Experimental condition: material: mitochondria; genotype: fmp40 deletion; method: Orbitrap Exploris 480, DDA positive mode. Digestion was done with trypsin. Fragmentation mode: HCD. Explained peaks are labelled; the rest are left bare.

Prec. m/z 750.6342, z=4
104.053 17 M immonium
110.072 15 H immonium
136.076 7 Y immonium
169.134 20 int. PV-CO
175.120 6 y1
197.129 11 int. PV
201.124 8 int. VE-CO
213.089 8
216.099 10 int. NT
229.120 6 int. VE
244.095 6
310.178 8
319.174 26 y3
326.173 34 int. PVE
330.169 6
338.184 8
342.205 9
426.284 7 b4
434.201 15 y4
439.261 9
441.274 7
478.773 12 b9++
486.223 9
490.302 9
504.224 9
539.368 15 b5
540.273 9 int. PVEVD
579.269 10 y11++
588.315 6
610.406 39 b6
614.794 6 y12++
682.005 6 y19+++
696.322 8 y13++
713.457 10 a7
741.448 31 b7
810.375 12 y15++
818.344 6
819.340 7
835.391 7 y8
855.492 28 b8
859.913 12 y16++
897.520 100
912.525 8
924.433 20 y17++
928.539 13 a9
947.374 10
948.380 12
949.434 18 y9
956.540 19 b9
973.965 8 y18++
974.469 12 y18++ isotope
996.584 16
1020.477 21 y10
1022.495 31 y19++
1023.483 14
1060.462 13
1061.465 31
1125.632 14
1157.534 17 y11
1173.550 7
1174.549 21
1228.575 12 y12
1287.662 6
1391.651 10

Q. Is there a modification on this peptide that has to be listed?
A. Yes, deamidation on N25.

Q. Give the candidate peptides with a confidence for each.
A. RLGVIAMNTPVEVDIYAHANSTNVN[Deamidated]GSR
Conf.: secure

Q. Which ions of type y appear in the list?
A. y1, y3, y4, y8, y9, y10, y11, y12, y13, y15, y16, y17, y18 and y19.

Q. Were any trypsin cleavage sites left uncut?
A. Cleavage did not occur after R1; the total is 1.

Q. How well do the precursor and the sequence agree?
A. theoretical_mz=750.6305; error=+4.9 ppm.